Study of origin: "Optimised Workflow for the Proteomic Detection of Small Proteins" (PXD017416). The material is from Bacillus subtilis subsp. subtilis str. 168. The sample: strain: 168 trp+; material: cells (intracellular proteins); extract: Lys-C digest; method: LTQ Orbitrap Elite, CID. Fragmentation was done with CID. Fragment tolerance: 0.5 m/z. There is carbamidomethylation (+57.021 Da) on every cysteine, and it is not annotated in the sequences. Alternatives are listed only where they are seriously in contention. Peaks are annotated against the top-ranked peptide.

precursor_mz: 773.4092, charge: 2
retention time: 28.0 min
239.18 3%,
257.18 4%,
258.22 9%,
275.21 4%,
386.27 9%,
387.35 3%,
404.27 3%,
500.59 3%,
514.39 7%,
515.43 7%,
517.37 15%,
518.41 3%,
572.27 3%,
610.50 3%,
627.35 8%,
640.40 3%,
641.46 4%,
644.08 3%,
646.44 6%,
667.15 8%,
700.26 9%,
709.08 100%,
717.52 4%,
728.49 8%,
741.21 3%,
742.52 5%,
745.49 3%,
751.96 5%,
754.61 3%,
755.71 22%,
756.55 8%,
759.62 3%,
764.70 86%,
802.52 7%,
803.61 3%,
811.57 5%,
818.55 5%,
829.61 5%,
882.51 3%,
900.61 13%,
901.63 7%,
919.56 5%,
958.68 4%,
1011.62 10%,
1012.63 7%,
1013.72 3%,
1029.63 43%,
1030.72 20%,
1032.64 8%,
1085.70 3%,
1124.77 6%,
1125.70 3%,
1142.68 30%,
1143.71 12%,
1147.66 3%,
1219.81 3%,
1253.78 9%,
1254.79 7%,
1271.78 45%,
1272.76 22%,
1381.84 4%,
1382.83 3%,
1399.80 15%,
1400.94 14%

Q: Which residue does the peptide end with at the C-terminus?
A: Lysine, i.e. K.

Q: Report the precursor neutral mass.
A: The calculation (m/z − 1.00728) × 2 returns 1544.804 Da.

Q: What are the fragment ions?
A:
257.18: y(2)-H2O
258.22: y(2)-NH3
275.21: y(2)
386.27: y(3)-H2O
404.27: y(3)
514.39: b(4)
517.37: y(4)
518.41: y(4) iso1
610.50: b(5)-NH3
627.35: b(5)
646.44: y(5)
709.08: y(12)++
717.52: y(6)
728.49: b(6)
764.70: precursor-H2O++
811.57: b(7)-H2O
818.55: y(7)
829.61: b(7)
882.51: b(8)-H2O
900.61: b(8)
919.56: y(8)
1011.62: b(9)-H2O
1029.63: b(9)
1030.72: b(9) iso1
1032.64: y(9)
1124.77: b(10)-H2O
1142.68: b(10)
1143.71: b(10) iso1
1147.66: y(10)
1253.78: b(11)-H2O
1271.78: b(11)
1272.76: b(11) iso1
1381.84: b(12)-H2O
1399.80: b(12)
1400.94: b(12) iso1

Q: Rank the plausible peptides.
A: EIRDLTTAEIEQK, secure

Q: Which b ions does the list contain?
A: b4, b5, b6, b7, b8, b9, b10, b11 and b12.

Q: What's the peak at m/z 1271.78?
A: Ion: b(11). m/z: 1271.78. Corresponds to the first 11 residues (EIRDLTTAEIE), charge 1+.